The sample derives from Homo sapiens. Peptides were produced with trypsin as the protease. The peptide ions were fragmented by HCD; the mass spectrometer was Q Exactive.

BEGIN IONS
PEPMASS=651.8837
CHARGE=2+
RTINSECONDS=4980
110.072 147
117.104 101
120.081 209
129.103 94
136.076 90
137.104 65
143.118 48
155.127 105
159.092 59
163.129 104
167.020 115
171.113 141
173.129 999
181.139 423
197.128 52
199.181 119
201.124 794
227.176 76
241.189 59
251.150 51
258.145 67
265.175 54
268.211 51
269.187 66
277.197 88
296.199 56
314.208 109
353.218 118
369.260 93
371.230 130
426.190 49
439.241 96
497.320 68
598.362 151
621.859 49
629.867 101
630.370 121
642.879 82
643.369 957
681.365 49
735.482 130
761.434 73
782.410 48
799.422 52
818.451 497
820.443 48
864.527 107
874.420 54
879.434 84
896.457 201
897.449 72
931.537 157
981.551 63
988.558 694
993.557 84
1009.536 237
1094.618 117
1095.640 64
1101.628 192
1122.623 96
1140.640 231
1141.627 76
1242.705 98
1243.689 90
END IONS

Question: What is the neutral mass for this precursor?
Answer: With 1.00728 as the proton mass, (m/z − 1.00728) × 2 = 1301.753 Da.

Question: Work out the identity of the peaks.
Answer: 181.139 [y1 +R(+6.02)]; 735.482 [y6]; 864.527 [y7 +E]; 993.557 [y8 +E]; 1140.640 [y9 +F]; 439.241 [b3 +R(+6.02)FE]; 681.365 [b5 +EL]; 782.410 [b6 +T]; 896.457 [b7 +N]; 1009.536 [b8 +L]; 1122.623 [b9 +I]; 163.129 [y1-H2O]; 277.197 [y2-NH3]; 879.434 [b7-NH3]; 981.551 [a8]; 642.879 [parent-H2O^2]; 643.369 [parent-NH3^2]; 120.081 [immonium F]

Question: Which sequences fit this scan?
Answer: R(+6.02)FEELTNLIR(+6.02) - 0.99

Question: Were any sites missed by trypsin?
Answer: No missed cleavages.